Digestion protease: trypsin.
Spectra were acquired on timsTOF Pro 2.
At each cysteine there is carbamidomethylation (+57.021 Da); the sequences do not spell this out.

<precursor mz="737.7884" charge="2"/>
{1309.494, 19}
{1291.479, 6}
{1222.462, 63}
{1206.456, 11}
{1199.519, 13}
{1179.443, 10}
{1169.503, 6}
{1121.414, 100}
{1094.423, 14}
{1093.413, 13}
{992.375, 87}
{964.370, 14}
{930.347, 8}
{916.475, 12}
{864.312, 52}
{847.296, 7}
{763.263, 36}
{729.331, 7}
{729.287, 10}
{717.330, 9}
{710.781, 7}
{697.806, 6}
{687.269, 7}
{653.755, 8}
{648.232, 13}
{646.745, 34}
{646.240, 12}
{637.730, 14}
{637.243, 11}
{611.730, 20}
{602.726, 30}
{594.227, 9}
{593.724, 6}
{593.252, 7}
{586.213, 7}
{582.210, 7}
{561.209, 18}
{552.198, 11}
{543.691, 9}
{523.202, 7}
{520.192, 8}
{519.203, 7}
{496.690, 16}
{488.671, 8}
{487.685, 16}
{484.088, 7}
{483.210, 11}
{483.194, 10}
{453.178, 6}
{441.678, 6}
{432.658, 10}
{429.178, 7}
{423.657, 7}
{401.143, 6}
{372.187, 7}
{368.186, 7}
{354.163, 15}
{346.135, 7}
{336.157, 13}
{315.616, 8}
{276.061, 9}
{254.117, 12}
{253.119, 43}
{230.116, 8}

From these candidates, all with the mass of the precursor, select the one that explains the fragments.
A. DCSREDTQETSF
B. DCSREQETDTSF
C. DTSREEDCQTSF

Option A. Ion types: b and y; matched: 17 for A, 12 for B and 7 for C.

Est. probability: 0.99
Interpreted peaks:
ion	m/z
y2	253.12
b2	276.06
y3-H2O	336.16
y3	354.16
b7-H2O^2	423.66
b7^2	432.66
y4	483.21
b8-H2O^2	487.69
b8^2	496.69
b4	519.20
b9-H2O^2	552.20
b9^2	561.21
y5-H2O	593.25
b10-H2O^2	602.73
b10^2	611.73
b11-H2O^2	646.24
b11-NH3^2	646.75
b5	648.23
precursor-NH3^2	729.29
b6	763.26
b7-NH3	847.30
b7	864.31
a8	964.37
b8	992.38
a9	1093.41
a9 iso1	1094.42
b9	1121.41
y10	1199.52
b10	1222.46
b11-H2O	1291.48
b11	1309.49